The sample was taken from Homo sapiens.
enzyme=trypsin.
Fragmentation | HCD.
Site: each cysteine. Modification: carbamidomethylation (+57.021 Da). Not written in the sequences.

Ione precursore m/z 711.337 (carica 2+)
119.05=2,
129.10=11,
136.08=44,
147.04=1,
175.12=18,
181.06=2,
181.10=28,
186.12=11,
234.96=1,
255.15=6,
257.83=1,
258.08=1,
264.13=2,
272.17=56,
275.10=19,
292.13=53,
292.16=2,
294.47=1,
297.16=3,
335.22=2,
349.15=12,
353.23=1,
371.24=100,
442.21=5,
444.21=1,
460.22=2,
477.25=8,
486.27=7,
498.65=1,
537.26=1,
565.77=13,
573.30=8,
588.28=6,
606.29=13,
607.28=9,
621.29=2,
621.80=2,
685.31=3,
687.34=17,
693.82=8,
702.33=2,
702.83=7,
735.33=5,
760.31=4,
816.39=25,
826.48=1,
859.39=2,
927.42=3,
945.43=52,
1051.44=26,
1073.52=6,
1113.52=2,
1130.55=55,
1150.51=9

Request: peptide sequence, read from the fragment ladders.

The precursor at m/z 711.337 with charge 2+ has a neutral mass of 1420.659 Da.

y ladder as read from the C-terminus, with water plus a proton (19.018) as the base:
y1 175.12: +156.10 = R
y2 272.17: +97.05 = P
y3 371.24: +99.07 = V
y4 486.27: +115.03 = D
y5 573.30: +87.03 = S
y6 687.34: +114.04 = N
y7 816.39: +129.05 = E
y8 945.43: +129.04 = E
y9 1073.52: +128.09 = K
y10 1130.55: +57.03 = G
What is left from the last y ion to MH+: 291.12 = a gap that may be Q + Y (this step gives no order)

Beginning at a proton (1.007), read the b ions from the N-terminus:
b2 292.13: +291.12 = a gap that may be Q + Y (this step gives no order)
b3 349.15: +57.02 = G
b4 477.25: +128.10 = K
b5 606.29: +129.04 = E
b6 735.33: +129.04 = E
b 1051.44: +316.11 = residues left unassigned
b 1150.51: +99.07 = V
End of the b ladder to MH+ - H2O: 253.15 = a gap that may be P + R (this step gives no order)

Combined: (291.12 Da)GKEENSDVPR. These steps give only the mass of each gap.

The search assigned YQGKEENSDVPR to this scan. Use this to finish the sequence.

The gap of 291.12 is YQ, calculated 291.122.
The peptide's calculated mass is 1420.658 Da.

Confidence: secure
Identified fragments:
* 136.08 = immonium Y
* 175.12 = y1+
* 186.12 = internal GK
* 255.15 = y2-NH3+
* 264.13 = a2+
* 272.17 = y2+
* 275.10 = b2-NH3+
* 292.13 = b2+
* 349.15 = b3+
* 353.23 = y3-H2O+
* 371.24 = y3+
* 444.21 = internal GKEE
* 460.22 = b4-NH3+
* 477.25 = b4+
* 486.27 = y4+
* 565.77 = y10++
* 573.30 = y5+
* 588.28 = b5-H2O+
* 606.29 = b5+
* 621.29 = y11-NH3++
* 687.34 = y6+
* 702.33 = parent-H2O++
* 702.83 = parent-NH3++
* 735.33 = b6+
* 816.39 = y7+
* 927.42 = y8-H2O+
* 945.43 = y8+
* 1051.44 = b9+
* 1073.52 = y9+
* 1113.52 = y10-NH3+
* 1130.55 = y10+
* 1150.51 = b10+